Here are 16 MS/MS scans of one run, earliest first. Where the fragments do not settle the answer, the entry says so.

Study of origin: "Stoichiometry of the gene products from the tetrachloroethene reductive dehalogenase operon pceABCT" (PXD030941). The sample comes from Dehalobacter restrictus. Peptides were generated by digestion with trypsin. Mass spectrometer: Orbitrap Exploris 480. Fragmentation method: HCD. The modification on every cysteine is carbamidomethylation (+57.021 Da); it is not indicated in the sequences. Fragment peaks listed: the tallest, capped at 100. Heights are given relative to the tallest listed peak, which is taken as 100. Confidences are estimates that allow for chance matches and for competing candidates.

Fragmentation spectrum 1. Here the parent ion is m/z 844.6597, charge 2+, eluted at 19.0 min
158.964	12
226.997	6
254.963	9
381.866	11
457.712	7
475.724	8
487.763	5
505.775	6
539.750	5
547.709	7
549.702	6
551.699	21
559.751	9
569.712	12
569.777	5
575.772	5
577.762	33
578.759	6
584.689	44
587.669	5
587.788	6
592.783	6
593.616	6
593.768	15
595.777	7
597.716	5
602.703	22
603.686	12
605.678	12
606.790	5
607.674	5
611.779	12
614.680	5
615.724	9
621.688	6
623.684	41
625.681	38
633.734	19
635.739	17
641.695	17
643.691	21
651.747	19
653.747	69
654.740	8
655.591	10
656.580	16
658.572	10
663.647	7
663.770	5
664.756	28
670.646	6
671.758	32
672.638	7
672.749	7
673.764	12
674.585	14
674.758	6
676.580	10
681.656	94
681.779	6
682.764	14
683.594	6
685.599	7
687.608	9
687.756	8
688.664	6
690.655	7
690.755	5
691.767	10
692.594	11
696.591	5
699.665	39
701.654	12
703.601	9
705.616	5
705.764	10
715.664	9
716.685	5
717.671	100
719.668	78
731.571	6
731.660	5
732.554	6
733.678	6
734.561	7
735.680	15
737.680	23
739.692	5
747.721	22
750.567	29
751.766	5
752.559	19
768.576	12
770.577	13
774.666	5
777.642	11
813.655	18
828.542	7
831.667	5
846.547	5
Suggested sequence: unassigned

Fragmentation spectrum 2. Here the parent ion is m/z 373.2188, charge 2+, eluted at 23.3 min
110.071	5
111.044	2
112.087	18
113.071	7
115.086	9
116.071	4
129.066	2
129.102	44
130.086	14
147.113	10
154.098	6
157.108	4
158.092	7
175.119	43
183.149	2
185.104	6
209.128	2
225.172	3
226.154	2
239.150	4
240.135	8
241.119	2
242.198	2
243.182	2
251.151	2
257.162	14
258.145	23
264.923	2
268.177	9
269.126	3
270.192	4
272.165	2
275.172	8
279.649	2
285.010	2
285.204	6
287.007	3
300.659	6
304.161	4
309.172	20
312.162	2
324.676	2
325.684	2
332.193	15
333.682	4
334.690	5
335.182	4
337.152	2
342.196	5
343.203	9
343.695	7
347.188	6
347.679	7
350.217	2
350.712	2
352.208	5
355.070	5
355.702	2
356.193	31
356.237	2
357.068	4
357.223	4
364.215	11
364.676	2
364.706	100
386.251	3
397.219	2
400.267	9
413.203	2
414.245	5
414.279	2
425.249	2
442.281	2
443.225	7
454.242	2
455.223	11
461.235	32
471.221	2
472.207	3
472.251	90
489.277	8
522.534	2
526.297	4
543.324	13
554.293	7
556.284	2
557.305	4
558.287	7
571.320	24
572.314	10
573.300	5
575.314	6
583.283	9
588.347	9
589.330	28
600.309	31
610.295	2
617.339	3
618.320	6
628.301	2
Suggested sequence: unknown

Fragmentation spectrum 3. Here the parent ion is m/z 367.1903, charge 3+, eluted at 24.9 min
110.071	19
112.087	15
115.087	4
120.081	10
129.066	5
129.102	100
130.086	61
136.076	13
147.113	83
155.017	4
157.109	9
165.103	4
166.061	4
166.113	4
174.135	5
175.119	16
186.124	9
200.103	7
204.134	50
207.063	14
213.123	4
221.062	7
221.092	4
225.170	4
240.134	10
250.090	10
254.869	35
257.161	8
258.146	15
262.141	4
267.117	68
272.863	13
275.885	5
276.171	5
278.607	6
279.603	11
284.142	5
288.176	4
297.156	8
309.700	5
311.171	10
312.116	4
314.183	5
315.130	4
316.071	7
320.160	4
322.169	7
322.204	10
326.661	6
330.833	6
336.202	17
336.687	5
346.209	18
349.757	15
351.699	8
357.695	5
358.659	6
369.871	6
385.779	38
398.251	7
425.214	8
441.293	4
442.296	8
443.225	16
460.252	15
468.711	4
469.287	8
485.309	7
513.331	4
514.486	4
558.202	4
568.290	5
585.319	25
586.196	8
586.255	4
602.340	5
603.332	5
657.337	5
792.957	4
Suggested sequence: no confident match

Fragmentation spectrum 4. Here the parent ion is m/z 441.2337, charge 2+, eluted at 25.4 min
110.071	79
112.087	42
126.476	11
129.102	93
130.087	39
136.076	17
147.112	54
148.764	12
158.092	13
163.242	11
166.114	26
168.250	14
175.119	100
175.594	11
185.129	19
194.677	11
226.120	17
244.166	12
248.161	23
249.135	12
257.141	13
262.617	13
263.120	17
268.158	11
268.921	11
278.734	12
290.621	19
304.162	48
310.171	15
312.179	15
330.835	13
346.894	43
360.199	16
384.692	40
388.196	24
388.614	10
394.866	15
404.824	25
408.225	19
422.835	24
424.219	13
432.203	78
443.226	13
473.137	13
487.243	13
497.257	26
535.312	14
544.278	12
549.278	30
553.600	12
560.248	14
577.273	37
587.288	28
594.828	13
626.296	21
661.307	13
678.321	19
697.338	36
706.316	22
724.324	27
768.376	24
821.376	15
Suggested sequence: IAAEHGQR 0.95
Chemical formula: C36H60N14O12
Backbone bonds with an ion: 6 of 7
Order not shown by the fragments: G6-Q7
Assigned peaks: 175.119 = y(1), 360.199 = y(3), 497.257 = y(4), 249.135 = y(4)^2+, 626.296 = y(5), 697.338 = y(6), 768.376 = y(7), 384.692 = y(7)^2+, 185.129 = b(2), 158.092 = y(1)-17, 110.071 = immonium H, 112.087 = immonium R-17

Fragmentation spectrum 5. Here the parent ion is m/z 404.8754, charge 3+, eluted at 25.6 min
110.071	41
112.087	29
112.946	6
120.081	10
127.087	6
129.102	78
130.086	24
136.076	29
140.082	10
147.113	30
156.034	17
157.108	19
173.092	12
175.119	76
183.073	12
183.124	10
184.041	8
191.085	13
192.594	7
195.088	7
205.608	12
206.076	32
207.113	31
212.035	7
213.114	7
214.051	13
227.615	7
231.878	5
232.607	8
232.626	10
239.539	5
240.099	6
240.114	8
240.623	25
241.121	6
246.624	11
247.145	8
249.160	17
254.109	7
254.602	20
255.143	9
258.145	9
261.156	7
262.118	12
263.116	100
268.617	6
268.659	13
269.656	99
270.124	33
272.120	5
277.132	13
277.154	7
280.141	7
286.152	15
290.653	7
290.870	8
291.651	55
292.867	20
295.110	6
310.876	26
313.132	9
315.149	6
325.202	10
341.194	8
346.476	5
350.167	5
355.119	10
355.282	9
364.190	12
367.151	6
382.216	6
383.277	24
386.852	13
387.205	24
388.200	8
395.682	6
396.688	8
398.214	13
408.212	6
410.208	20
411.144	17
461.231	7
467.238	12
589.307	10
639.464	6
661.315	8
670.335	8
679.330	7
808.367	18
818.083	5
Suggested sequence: KYIESGHHGGK 0.90
Chemical formula: C53H81N17O16
Backbone bonds with an ion: 6 of 10
Order not shown by the fragments: K1-Y2, S5-H7
Assigned peaks: 147.113 = y(1), 261.156 = y(3), 398.214 = y(4), 679.330 = y(7), 808.367 = y(8), 461.231 = y(9)^2+, 129.102 = y(1)-18, 130.086 = y(1)-17, 395.682 = y(8)-18^2+, 661.315 = b(6)-17, 110.071 = immonium H, 136.076 = immonium Y

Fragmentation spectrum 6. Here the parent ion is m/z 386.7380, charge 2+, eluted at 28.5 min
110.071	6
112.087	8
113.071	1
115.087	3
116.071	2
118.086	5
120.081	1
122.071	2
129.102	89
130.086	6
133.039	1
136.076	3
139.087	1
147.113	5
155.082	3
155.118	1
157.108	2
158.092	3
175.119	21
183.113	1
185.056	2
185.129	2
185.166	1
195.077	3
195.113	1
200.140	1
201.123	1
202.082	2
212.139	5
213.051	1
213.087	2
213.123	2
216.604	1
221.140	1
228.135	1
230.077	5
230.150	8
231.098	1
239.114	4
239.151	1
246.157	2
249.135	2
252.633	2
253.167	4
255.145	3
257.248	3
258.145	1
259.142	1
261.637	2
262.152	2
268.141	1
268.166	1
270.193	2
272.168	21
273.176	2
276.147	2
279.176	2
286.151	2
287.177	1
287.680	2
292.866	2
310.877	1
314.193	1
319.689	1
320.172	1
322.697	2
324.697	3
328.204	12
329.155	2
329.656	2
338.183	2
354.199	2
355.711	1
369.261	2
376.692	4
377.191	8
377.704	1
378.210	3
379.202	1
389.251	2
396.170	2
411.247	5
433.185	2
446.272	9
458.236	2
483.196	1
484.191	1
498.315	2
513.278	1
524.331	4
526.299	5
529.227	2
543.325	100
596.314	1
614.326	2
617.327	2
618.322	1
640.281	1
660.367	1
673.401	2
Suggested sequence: TKPGITR 0.40
Assigned peaks: 175.119 = y(1), 389.251 = y(3), 446.272 = y(4), 543.325 = y(5), 272.168 = y(5)^2+, 230.150 = b(2), 157.108 = y(1)-18, 158.092 = y(1)-17, 259.142 = y(2)-17, 526.299 = y(5)-17, 212.139 = b(2)-18, 213.123 = b(2)-17, 268.166 = int(PGI), 112.087 = immonium R-17

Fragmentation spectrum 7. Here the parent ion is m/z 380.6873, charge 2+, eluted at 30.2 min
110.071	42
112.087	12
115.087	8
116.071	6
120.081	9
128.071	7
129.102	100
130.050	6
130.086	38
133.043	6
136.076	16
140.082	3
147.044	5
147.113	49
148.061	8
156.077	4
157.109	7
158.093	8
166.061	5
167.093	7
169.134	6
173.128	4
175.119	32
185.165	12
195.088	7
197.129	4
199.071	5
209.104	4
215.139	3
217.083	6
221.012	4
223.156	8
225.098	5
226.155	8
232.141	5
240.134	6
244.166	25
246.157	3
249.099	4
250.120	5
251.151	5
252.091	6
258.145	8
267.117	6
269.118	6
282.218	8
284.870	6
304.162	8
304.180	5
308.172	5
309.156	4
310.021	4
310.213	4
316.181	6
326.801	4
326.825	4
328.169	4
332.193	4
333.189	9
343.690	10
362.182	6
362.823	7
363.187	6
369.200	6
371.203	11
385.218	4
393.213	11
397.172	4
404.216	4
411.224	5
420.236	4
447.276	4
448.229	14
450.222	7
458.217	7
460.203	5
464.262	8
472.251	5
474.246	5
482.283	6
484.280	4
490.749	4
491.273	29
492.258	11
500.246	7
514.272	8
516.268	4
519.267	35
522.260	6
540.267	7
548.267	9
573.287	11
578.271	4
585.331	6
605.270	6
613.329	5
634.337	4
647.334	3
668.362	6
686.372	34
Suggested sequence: not identified

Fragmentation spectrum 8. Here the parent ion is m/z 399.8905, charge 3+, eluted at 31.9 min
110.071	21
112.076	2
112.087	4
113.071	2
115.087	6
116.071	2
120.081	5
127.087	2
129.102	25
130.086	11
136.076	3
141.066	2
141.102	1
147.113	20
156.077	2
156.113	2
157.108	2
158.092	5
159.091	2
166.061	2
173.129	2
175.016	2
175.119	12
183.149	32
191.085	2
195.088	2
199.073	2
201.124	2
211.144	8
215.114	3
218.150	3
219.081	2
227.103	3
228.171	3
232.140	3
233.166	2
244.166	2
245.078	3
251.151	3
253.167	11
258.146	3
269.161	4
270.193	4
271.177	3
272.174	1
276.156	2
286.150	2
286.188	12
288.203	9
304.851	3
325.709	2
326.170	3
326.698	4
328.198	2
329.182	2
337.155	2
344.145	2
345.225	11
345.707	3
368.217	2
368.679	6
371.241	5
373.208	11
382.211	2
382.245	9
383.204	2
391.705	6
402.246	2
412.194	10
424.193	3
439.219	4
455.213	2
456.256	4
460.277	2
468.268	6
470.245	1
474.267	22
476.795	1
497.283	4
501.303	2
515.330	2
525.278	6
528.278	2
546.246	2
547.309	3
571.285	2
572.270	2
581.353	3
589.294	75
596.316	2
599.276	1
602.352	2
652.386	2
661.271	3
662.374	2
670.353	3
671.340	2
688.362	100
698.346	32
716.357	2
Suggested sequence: no peptide assigned

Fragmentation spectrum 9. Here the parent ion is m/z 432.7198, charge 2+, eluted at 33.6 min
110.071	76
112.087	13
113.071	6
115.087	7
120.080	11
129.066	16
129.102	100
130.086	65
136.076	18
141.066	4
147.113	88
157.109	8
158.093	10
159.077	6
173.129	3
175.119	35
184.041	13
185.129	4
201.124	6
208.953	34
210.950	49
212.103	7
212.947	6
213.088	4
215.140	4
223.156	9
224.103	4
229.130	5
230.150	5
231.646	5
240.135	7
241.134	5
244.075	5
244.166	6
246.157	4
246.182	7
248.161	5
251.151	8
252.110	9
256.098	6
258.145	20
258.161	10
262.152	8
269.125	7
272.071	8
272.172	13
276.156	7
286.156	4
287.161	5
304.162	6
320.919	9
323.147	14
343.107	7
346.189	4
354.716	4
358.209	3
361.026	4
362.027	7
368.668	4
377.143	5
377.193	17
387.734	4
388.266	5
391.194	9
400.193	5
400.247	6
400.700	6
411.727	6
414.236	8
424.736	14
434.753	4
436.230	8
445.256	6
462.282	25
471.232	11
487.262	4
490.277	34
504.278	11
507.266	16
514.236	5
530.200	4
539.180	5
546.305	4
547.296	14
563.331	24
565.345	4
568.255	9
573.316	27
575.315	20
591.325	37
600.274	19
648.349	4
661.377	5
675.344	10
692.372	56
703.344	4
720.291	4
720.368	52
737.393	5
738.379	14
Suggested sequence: not identified

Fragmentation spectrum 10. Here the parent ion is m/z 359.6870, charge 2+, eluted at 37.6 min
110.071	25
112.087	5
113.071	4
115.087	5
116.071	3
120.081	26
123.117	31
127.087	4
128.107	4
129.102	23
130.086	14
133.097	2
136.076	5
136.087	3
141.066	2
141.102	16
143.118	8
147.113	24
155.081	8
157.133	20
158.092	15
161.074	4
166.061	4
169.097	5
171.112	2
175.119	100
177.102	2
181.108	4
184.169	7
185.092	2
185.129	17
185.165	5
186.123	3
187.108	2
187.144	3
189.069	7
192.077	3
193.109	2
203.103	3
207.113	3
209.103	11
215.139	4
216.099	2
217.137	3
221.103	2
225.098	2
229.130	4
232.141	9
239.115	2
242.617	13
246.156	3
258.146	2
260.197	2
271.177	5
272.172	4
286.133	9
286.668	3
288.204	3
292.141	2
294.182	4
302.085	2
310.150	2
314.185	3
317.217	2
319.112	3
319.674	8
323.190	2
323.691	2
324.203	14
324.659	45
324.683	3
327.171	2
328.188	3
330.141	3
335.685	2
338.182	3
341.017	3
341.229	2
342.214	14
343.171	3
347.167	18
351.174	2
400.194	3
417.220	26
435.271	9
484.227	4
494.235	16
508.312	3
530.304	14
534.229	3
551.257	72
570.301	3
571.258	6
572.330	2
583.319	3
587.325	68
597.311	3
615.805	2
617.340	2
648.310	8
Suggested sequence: MGLGNAR 0.75
Assigned peaks: 175.119 = y(1), 246.156 = y(2), 417.220 = y(4), 530.304 = y(5), 587.325 = y(6), 189.069 = b(2), 158.092 = y(1)-17, 229.130 = y(2)-17, 343.171 = y(3)-17, 400.194 = y(4)-17, 570.301 = y(6)-17, 161.074 = a(2), 351.174 = p-17^2+, 112.087 = immonium R-17
Probably mixed in: APGFGDR (2+, m/z 360.18): 169.097 = b(2), 347.167 = y(3), 494.235 = y(4), 551.257 = y(5), 648.310 = y(6)

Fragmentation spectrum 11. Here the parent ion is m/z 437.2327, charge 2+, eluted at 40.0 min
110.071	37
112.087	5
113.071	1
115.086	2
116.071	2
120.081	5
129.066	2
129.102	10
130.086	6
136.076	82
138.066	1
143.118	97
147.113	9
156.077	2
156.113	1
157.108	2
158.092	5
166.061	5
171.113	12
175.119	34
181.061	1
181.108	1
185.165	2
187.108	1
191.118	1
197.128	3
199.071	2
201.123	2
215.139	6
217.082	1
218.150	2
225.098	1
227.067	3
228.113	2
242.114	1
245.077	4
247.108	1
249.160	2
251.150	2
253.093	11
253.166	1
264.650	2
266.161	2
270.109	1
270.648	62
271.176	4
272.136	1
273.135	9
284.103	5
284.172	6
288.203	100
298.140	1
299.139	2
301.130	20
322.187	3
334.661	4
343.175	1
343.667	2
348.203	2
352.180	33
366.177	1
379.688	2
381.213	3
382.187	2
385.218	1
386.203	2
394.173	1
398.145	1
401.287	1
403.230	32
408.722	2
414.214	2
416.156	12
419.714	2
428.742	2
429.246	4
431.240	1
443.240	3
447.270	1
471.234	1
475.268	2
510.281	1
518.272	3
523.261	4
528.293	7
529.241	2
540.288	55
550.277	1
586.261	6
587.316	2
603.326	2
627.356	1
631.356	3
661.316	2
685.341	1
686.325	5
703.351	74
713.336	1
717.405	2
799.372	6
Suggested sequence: GIYHDLR 0.95
Chemical formula: C39H60N12O11
Backbone bonds with an ion: 6 of 6
Order not shown by the fragments: none
Assigned peaks: 175.119 = y(1), 288.203 = y(2), 403.230 = y(3), 540.288 = y(4), 270.648 = y(4)^2+, 703.351 = y(5), 352.180 = y(5)^2+, 408.722 = y(6)^2+, 171.113 = b(2), 471.234 = b(4), 586.261 = b(5), 157.108 = y(1)-18, 158.092 = y(1)-17, 271.176 = y(2)-17, 385.218 = y(3)-18, 386.203 = y(3)-17, 523.261 = y(4)-17, 685.341 = y(5)-18, 686.325 = y(5)-17, 343.175 = y(5)-18^2+, 343.667 = y(5)-17^2+, 143.118 = a(2), 443.240 = a(4), 225.098 = int(HD-28), 253.093 = int(HD), 273.135 = int(YH-28), 301.130 = int(YH), 366.177 = int(HDL), 414.214 = int(IYH), 416.156 = int(YHD), 529.241 = int(IYHD), 110.071 = immonium H, 112.087 = immonium R-17, 136.076 = immonium Y

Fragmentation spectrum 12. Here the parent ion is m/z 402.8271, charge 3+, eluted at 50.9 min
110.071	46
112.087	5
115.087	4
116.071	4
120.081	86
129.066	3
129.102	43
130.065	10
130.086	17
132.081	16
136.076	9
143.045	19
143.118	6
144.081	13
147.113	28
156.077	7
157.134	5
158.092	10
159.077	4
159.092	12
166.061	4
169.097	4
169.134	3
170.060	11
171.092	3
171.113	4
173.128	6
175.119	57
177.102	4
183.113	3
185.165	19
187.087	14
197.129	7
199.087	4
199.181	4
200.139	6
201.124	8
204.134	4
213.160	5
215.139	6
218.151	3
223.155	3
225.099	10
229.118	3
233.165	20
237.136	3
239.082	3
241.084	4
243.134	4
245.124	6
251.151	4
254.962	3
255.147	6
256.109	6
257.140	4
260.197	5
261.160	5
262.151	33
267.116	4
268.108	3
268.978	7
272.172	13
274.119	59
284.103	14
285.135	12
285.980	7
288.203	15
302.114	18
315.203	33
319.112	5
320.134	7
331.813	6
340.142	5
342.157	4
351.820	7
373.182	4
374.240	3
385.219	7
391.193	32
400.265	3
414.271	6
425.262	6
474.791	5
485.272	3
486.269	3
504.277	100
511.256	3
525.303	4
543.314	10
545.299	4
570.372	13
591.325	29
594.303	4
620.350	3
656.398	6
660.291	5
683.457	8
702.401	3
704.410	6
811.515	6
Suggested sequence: unidentified

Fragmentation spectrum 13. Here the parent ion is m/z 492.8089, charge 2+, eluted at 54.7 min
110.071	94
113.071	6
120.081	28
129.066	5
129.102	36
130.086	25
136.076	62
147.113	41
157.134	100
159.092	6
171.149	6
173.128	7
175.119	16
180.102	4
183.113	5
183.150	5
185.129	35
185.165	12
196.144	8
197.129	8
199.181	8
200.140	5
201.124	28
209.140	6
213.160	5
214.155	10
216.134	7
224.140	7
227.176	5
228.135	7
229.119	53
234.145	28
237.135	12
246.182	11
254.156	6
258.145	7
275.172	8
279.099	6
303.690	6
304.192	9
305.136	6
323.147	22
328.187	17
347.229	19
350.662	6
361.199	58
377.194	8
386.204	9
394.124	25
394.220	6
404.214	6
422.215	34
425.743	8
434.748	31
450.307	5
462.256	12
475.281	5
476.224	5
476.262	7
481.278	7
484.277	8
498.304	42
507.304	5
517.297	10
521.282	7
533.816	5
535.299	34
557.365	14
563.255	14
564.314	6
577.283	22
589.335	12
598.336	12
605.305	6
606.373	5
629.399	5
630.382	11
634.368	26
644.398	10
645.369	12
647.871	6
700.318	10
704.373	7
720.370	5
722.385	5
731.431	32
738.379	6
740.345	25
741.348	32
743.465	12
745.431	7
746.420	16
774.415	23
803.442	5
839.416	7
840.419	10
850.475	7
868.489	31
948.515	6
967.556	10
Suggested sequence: QIILIEQK 0.90
Chemical formula: C45H81N11O13
Backbone bonds with an ion: 6 of 7
Order not shown by the fragments: Q1-I2
Assigned peaks: 147.113 = y(1), 275.172 = y(2), 404.214 = y(3), 517.297 = y(4), 630.382 = y(5), 743.465 = y(6), 129.102 = y(1)-18, 130.086 = y(1)-17, 258.145 = y(2)-17, 386.204 = y(3)-18, 224.140 = b(2)-18, 450.307 = b(4)-18, 214.155 = a(2)
Probably mixed in: GQHVLVVYDDLSK (3+, m/z 491.60): 234.145 = y(2), 323.147 = b(3), 347.229 = y(3), 422.215 = b(4), 462.256 = y(4), 535.299 = b(5), 577.283 = y(5), 634.368 = b(6), 740.345 = y(6), 839.416 = y(7)

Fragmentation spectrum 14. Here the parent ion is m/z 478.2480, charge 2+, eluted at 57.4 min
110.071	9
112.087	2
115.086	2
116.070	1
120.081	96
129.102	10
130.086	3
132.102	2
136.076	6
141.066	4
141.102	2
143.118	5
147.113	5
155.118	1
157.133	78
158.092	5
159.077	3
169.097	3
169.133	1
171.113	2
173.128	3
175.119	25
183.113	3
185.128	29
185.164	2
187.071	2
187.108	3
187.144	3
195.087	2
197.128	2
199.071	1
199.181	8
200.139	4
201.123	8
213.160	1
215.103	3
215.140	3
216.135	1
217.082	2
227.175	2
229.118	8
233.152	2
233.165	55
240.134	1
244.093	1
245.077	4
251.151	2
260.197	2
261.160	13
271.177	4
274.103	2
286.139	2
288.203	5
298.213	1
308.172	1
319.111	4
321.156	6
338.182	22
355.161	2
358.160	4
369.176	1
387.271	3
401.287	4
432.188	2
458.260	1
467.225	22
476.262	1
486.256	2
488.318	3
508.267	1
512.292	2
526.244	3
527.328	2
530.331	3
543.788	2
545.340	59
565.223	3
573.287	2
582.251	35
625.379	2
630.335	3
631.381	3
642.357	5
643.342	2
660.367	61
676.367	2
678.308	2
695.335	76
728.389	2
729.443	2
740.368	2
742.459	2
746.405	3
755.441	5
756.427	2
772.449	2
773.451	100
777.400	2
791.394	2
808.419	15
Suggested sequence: FLIDEYR 0.95
Chemical formula: C45H66N10O13
Backbone bonds with an ion: 6 of 6
Order not shown by the fragments: none
Assigned peaks: 175.119 = y(1), 338.182 = y(2), 467.225 = y(3), 582.251 = y(4), 695.335 = y(5), 808.419 = y(6), 261.160 = b(2), 158.092 = y(1)-17, 321.156 = y(2)-17, 565.223 = y(4)-17, 678.308 = y(5)-17, 791.394 = y(6)-17, 233.165 = a(2), 199.181 = int(LI-28), 201.123 = int(ID-28), 217.082 = int(DE-28), 227.175 = int(LI), 229.118 = int(ID), 245.077 = int(DE), 358.160 = int(IDE), 112.087 = immonium R-17, 120.081 = immonium F, 136.076 = immonium Y
Probably mixed in: SKIDEIDTELLR (3+, m/z 477.93): 216.135 = b(2), 288.203 = y(2), 401.287 = y(3), 530.331 = y(4), 573.287 = b(5), 631.381 = y(5), 746.405 = y(6)

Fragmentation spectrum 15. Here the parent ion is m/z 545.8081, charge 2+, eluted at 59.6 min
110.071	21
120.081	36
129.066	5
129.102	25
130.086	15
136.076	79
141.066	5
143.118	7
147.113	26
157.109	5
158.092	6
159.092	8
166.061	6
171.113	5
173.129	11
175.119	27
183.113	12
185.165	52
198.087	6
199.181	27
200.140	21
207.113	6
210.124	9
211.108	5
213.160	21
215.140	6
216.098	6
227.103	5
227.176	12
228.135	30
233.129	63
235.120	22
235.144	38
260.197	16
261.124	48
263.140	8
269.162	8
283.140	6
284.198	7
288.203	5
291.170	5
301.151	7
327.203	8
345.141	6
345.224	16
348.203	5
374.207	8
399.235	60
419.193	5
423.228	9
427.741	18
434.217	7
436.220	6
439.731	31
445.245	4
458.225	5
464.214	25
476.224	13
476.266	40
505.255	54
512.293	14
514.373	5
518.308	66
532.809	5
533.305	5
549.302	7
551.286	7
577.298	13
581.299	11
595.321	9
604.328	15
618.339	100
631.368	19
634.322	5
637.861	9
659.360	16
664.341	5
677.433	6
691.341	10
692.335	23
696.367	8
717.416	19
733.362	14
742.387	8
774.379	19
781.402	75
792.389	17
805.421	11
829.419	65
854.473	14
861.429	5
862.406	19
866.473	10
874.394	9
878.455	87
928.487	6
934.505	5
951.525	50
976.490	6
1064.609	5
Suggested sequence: VLPYIAQMR 0.95
Chemical formula: C50H83N13O12S
Backbone bonds with an ion: 6 of 8
Order not shown by the fragments: V1-L2, Q7-M8
Assigned peaks: 175.119 = y(1), 434.217 = y(3), 505.255 = y(4), 618.339 = y(5), 781.402 = y(6), 878.455 = y(7), 439.731 = y(7)^2+, 213.160 = b(2), 157.109 = y(1)-18, 158.092 = y(1)-17, 861.429 = y(7)-17, 185.165 = a(2), 374.207 = int(LPY), 445.245 = int(PYIA), 136.076 = immonium Y
Probably mixed in: KGDYLGGTVQVIPHITNEIK (4+, m/z 546.30): 147.113 = y(1), 260.197 = y(2), 301.151 = b(3), 464.214 = b(4), 577.298 = b(5), 604.328 = y(5), 634.322 = b(6), 691.341 = b(7), 717.416 = y(6), 792.389 = b(8), 854.473 = y(7), 951.525 = y(8), 1064.609 = y(9)

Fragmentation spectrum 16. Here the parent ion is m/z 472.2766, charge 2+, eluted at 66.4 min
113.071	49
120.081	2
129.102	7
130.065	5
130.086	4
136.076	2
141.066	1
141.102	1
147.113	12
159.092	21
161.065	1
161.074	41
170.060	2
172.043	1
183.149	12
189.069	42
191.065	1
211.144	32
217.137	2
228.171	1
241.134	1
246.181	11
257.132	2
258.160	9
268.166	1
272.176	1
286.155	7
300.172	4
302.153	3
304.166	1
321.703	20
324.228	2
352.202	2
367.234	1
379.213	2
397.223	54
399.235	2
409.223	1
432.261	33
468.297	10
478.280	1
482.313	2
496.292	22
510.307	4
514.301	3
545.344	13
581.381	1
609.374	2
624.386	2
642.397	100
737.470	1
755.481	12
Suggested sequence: GMIPLWVK 0.98
Chemical formula: C46H74N10O9S
Backbone bonds with an ion: 6 of 7
Order not shown by the fragments: G1-M2
Assigned peaks: 147.113 = y(1), 246.181 = y(2), 432.261 = y(3), 545.344 = y(4), 642.397 = y(5), 321.703 = y(5)^2+, 755.481 = y(6), 189.069 = b(2), 302.153 = b(3), 129.102 = y(1)-18, 130.086 = y(1)-17, 228.171 = y(2)-18, 161.074 = a(2), 183.149 = int(IP-28), 211.144 = int(IP), 258.160 = int(WV-28), 272.176 = int(LW-28), 286.155 = int(WV), 300.172 = int(LW), 324.228 = int(IPL), 397.223 = int(PLW), 496.292 = int(PLWV), 510.307 = int(IPLW), 159.092 = immonium W